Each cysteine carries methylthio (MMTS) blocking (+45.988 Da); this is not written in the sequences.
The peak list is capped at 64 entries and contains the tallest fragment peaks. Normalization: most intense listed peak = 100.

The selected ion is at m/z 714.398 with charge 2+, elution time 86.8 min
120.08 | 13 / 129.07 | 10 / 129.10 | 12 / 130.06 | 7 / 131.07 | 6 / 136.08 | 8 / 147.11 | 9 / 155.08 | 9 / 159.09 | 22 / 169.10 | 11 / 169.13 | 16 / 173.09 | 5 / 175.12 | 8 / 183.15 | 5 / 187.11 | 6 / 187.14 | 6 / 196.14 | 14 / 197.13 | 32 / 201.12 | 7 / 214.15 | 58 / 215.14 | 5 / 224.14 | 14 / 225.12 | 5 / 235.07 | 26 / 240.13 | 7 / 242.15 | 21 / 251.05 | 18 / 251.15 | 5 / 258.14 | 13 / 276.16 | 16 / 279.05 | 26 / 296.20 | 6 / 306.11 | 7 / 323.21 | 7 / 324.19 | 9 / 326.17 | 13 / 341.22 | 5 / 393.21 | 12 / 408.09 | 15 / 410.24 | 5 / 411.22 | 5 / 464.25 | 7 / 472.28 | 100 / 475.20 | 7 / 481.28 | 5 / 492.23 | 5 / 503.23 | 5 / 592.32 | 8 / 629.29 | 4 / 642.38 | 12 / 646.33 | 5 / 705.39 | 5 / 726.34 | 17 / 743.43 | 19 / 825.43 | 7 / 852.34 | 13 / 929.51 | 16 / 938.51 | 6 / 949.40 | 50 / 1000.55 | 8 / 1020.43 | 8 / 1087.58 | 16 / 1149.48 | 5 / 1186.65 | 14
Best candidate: QIVSAWTGIPVEK - 0.99
Modifications: none | Intensity explained: 58% | Backbone bonds with an ion: 9 of 12 | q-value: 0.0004
Ions assigned: y1-H2O = 129.10; y1 = 147.11; immonium W = 159.09; int. VS-H2O = 169.10; int. PV-CO = 169.13; int. VS = 187.11; int. PV = 197.13; a2 = 214.15; b2-H2O = 224.14; b2-NH3 = 225.12; b2 = 242.15; y2-H2O = 258.14; y2 = 276.16; b3-H2O = 323.21; b3-NH3 = 324.19; int. PVE = 326.17; b3 = 341.22; b4-H2O = 410.24; b4-NH3 = 411.22; y4 = 472.28; b5-H2O = 481.28; y6 = 642.38; precursor-H2O 2+ = 705.39; y7 = 743.43; b8-H2O = 825.43; y8 = 929.51; b9-H2O = 938.51; y9 = 1000.55; y10 = 1087.58; y11 = 1186.65

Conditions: The sample analysed here came from Marchantia polymorpha. Digestion of the proteins employed trypsin. Fragment spectra were generated by HCD and measured on Orbitrap Exploris 480.